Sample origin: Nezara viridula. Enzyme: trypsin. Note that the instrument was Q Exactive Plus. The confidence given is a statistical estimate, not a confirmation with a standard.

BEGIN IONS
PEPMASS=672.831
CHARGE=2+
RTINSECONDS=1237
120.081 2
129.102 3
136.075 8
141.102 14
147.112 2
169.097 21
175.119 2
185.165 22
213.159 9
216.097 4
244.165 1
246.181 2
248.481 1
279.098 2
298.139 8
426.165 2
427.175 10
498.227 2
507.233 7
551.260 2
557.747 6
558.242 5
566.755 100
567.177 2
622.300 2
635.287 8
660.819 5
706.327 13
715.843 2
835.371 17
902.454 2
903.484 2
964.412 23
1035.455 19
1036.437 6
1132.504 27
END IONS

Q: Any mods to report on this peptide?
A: Nope.

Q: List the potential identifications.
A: LVPAEEAQNMSR (99%)

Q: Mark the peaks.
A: int. PA-CO 141.10; int. PA 169.10; y1 175.12; a2 185.17; b2 213.16; int. PAE 298.14; y4 507.23; y10-H2O^2+ 557.75; y10-NH3^2+ 558.24; y10^2+ 566.76; y5 635.29; y6 706.33; y7 835.37; y8 964.41; y9 1035.46; y10 1132.50